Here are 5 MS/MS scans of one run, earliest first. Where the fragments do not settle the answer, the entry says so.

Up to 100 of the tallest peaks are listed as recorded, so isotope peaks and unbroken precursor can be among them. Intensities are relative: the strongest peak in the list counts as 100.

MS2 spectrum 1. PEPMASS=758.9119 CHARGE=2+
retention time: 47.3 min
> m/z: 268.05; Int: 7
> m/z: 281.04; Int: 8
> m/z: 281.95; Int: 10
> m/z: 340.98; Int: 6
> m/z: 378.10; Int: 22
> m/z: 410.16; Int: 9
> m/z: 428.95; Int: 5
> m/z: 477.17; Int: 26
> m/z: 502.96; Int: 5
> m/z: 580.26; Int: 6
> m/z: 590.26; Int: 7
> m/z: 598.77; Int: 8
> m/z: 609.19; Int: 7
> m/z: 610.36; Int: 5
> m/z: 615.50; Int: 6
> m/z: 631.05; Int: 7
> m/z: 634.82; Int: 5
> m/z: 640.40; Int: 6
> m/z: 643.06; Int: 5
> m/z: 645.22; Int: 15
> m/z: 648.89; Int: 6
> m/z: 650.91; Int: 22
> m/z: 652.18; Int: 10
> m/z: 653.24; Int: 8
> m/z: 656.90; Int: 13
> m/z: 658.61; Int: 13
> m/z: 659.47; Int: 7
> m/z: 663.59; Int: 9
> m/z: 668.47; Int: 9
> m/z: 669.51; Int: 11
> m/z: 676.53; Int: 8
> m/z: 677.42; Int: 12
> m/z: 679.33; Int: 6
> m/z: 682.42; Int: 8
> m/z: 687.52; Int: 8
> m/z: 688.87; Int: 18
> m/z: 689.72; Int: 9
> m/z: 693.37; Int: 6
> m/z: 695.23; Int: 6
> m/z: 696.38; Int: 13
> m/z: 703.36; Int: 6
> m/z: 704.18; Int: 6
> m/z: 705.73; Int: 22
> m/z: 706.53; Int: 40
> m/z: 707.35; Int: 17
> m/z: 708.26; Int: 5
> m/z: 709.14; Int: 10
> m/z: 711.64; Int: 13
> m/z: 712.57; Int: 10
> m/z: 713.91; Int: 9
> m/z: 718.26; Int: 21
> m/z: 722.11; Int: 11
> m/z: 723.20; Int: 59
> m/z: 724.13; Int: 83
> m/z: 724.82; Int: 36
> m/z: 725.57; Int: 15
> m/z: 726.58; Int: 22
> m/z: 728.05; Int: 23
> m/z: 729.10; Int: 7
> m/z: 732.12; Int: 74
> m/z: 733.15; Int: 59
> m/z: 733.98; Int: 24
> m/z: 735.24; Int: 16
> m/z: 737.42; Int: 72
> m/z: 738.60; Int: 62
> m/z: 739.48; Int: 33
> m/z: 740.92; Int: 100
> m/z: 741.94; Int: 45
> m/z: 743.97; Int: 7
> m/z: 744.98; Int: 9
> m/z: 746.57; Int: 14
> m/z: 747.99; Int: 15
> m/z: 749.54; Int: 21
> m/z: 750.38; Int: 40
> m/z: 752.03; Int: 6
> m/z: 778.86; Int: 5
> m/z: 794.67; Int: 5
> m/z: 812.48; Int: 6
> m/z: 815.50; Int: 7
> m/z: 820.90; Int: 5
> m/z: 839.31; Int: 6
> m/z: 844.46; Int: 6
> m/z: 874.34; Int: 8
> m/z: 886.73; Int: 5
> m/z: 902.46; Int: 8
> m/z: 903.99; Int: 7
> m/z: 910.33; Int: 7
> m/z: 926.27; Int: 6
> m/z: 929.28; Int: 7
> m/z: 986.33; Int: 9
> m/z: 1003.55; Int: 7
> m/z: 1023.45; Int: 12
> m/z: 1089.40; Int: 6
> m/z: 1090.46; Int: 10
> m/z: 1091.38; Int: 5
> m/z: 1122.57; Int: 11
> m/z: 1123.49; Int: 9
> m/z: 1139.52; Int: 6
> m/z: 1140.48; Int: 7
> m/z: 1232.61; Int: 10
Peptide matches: not identified
Observed mass: 1515.809 Da

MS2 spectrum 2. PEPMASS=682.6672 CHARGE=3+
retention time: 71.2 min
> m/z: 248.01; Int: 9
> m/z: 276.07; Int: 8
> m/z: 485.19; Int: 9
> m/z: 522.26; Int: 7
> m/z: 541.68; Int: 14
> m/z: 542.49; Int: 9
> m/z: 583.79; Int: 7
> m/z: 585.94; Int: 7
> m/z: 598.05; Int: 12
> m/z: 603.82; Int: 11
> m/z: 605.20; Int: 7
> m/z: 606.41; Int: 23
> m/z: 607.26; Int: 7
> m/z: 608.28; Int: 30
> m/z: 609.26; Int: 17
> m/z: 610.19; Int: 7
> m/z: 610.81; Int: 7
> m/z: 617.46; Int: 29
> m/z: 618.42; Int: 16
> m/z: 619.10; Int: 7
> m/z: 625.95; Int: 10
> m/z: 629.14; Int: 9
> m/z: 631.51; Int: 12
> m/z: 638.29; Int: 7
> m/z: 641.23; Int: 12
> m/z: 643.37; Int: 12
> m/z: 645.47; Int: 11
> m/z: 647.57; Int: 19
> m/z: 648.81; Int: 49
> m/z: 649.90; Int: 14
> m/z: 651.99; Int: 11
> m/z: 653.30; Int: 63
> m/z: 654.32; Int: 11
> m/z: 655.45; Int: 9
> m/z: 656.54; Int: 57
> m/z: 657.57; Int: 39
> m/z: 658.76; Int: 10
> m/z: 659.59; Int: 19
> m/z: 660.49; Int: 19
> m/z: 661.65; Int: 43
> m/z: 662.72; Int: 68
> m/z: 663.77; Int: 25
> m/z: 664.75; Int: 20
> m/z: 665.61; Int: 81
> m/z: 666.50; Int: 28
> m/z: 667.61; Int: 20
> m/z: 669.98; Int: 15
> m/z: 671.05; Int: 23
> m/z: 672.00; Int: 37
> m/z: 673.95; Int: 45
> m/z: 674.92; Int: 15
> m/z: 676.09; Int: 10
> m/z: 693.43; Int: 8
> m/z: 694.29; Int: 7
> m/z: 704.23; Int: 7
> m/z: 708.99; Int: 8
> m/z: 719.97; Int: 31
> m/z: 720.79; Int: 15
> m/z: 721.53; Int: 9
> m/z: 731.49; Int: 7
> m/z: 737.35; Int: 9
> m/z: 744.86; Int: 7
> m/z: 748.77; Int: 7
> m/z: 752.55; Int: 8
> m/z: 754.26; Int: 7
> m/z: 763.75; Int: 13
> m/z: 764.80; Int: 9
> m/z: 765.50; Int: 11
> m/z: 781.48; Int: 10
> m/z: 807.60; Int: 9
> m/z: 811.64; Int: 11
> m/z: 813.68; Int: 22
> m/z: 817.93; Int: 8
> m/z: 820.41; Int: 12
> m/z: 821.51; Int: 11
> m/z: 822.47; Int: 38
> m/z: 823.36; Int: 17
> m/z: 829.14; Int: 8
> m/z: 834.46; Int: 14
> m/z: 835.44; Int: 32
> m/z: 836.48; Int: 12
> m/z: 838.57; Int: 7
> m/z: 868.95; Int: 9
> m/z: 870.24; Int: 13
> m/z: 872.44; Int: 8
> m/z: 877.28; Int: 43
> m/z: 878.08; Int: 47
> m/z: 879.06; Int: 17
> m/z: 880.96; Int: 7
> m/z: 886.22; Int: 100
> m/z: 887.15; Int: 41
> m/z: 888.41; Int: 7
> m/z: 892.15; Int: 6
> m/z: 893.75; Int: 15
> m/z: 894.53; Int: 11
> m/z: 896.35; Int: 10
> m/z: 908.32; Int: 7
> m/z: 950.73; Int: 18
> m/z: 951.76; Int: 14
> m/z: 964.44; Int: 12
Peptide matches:
1. [+57.0215]-SMQNWHQLENLSNFIK, 0.65
2. SM[+57.0215]QNWHQLENLSNFIK, 0.05
The doubt is over which residue is modified.
Observed mass: 2044.980 Da
Fragment annotation (top candidate): 248.01 a2; 276.07 b2; 541.68 b8^2; 606.41 b9^2; 608.28 y5; 672.00 y11^2; 704.23 b5; 719.97 b11^2; 721.53 y6; 820.41 b13^2; 835.44 y7; 836.48 y7 iso1; 886.22 y14^2; 950.73 b15^2; 964.44 y8

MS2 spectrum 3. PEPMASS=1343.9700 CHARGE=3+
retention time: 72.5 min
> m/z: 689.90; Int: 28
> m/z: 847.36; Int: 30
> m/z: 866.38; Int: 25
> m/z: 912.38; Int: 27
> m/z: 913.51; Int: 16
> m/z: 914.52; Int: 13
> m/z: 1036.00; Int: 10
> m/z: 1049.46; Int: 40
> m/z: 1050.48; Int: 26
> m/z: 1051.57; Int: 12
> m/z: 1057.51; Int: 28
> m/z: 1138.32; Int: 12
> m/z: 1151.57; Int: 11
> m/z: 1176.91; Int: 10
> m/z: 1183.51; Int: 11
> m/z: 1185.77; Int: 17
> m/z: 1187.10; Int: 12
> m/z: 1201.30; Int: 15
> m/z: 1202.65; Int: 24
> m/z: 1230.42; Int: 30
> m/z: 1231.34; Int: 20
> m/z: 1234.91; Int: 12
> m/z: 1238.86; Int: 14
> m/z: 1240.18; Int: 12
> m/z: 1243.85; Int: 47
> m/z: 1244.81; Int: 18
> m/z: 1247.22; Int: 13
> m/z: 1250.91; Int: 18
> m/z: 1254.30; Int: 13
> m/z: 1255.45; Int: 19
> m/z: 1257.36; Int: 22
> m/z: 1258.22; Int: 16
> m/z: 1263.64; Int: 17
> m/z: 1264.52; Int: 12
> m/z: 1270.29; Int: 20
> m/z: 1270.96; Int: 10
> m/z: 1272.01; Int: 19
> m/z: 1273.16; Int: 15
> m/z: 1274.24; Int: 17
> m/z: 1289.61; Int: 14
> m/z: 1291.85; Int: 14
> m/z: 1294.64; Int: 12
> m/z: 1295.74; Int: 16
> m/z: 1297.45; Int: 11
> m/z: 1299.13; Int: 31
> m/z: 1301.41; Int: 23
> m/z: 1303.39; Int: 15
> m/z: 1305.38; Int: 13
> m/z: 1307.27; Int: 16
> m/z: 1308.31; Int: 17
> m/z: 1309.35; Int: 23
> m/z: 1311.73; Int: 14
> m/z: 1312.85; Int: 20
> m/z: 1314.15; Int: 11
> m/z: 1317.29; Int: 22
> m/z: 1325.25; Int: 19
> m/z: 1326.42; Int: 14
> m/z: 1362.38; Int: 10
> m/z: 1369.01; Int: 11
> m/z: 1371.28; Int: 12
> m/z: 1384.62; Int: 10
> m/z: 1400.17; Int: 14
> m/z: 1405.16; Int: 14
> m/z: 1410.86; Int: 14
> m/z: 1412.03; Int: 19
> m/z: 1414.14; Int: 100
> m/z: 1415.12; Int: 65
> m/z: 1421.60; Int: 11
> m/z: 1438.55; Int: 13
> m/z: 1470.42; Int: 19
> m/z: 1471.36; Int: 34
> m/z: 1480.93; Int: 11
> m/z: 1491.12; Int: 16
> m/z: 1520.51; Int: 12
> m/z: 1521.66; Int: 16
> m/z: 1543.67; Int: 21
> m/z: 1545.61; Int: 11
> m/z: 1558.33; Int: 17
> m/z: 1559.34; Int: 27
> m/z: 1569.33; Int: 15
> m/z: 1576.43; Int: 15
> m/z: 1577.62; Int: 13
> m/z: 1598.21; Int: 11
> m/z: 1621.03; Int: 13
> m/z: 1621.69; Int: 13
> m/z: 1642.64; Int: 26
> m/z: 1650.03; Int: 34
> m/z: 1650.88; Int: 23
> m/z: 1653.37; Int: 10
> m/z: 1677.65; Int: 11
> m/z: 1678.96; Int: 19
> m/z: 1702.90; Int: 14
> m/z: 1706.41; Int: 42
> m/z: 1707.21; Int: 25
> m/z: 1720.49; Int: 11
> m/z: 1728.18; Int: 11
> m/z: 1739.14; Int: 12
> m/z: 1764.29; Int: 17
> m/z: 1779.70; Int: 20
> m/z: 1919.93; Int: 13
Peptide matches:
1. FILQDLGSDVIPEDDEERGELYDDVDHPAAVSSPQ[+0.9840]R at M+2, 0.65
Observed mass: 4028.888 Da (M+2 peak)
Fragment annotation: 1243.85 y22^2; 1301.41 y23^2; 1325.25 b23^2; 1414.14 y25^2; 1520.51 y27^2; 1558.33 b27^2; 1650.03 y30^2; 1706.41 y31^2

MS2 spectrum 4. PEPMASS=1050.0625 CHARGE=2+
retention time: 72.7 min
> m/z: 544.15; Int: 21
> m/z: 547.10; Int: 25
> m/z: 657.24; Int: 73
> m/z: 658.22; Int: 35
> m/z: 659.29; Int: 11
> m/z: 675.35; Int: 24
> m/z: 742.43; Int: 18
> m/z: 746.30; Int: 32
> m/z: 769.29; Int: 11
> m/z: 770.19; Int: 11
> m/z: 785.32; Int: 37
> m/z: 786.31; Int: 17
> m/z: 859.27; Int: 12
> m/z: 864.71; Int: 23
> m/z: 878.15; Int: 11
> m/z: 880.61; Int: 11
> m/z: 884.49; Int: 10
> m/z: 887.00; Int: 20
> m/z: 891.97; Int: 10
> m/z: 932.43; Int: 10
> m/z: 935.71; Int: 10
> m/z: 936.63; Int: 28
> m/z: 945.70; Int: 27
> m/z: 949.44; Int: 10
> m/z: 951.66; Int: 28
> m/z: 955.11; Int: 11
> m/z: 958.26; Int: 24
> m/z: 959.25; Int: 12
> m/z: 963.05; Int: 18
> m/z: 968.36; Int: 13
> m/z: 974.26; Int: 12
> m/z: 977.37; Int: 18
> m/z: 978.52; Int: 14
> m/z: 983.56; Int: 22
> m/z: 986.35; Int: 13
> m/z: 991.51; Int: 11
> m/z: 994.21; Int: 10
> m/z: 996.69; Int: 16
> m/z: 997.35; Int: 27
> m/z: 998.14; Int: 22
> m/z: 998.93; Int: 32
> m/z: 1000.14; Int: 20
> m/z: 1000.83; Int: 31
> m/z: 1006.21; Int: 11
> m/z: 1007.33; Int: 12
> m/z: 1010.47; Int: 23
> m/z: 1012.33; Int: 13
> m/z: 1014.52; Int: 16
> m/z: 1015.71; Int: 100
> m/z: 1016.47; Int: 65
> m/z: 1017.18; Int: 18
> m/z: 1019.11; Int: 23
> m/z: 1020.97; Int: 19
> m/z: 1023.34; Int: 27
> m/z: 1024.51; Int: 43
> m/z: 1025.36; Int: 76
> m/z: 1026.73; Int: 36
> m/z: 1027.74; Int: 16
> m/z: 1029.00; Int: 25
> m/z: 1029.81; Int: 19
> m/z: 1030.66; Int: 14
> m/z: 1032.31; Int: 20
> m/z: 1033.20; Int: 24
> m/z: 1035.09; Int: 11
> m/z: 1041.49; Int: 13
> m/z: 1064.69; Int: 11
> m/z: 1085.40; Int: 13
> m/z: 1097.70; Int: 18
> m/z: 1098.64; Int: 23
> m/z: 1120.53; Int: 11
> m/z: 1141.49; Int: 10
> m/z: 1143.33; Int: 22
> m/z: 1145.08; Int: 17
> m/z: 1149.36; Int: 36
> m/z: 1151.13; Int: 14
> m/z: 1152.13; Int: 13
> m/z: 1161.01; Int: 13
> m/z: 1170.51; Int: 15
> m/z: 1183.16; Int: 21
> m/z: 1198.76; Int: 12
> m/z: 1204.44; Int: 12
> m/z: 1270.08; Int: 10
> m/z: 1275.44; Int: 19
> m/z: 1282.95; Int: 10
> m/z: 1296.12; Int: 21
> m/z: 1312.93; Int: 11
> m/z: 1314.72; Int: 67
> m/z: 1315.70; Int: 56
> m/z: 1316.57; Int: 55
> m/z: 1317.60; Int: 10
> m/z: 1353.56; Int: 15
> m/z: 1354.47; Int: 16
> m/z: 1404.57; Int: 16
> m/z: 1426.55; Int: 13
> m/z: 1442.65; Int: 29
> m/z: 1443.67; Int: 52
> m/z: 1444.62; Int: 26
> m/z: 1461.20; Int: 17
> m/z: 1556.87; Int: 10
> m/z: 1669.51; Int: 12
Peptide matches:
1. [+57.0215]-VAMANIQPQMLVAGATSIAR, 0.55
Observed mass: 2098.110 Da
Fragment annotation: 544.15 b5; 547.10 y5; 657.24 b6; 658.22 b6 iso1; 675.35 y7; 746.30 y8; 785.32 b7; 786.31 b7 iso1; 936.63 y18^2; 1010.47 b9; 1141.49 b10; 1314.72 y13; 1315.70 y13 iso1; 1353.56 b12; 1354.47 b12 iso1; 1442.65 y14

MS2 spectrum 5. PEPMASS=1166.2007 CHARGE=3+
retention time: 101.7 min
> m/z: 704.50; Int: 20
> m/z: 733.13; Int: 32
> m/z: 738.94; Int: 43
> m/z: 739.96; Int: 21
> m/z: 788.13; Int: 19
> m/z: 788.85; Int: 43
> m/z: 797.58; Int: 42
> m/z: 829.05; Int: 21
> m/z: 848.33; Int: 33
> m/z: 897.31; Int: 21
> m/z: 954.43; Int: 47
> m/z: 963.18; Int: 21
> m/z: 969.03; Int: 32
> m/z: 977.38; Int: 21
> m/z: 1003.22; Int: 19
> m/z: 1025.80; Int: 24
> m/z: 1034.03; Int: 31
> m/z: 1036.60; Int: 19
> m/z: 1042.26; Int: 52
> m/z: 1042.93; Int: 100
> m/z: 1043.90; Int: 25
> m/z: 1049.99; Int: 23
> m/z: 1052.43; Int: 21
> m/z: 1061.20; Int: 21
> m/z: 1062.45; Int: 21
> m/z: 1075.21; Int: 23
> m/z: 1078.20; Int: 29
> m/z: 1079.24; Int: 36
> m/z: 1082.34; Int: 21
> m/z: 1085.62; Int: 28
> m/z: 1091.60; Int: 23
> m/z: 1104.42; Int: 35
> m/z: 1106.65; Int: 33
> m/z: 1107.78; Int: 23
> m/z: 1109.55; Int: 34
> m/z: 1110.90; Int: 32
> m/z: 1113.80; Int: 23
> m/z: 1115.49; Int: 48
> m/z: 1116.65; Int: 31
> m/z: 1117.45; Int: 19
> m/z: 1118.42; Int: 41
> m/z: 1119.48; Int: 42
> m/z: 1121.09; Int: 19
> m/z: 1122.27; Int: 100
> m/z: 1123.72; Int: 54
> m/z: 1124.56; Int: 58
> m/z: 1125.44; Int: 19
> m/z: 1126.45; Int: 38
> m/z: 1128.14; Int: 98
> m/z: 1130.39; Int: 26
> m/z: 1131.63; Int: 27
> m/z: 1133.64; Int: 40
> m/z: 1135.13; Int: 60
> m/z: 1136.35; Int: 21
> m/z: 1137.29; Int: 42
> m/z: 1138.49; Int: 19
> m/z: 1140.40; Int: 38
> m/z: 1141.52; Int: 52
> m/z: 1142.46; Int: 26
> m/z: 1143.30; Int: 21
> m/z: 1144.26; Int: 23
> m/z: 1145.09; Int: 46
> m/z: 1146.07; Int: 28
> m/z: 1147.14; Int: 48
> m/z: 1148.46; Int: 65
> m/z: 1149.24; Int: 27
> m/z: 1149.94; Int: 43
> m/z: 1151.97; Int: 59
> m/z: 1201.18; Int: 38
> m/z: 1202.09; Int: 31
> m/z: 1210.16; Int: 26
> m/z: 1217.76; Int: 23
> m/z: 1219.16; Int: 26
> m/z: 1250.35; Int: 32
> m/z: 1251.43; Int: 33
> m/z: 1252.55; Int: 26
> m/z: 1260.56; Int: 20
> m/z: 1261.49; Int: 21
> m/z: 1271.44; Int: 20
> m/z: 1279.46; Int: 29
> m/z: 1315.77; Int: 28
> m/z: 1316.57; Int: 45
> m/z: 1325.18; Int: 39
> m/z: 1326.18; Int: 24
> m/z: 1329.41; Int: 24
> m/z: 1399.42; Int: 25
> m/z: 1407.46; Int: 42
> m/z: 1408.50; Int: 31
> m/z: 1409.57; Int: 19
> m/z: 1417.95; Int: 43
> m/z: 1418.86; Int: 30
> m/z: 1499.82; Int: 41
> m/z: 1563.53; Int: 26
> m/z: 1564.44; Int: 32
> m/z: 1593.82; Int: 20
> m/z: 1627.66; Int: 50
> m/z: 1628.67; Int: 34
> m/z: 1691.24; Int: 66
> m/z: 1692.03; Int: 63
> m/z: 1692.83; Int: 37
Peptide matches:
1. [+57.0215]-AEERPTFDYLQSVLDDFYTATEGQYQQQP, 0.35
2. AEERPTFD[+57.0215]YLQSVLDDFYTATEGQYQQQP, 0.05
3. AE[+57.0215]ERPTFDYLQSVLDDFYTATEGQYQQQP, 0.05
4. AEE[+57.0215]RPTFDYLQSVLDDFYTATEGQYQQQP, 0.05
The doubt is over which residue is modified.
Observed mass: 3495.580 Da
Fragment annotation (top candidate): 704.50 b11^2; 797.58 b13^2; 848.33 y7; 969.03 b16^2; 977.38 y8; 1042.93 b17^2; 1210.16 b20^2; 1250.35 y11; 1260.56 b21^2; 1261.49 b10-H2O; 1279.46 b10; 1325.18 b22^2; 1417.95 b24^2; 1563.53 b26^2; 1593.82 b13; 1627.66 b27^2; 1691.24 b28^2

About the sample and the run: enzyme=trypsin. The peptide ions were fragmented by CID. Fragment tolerance: 0.5 m/z.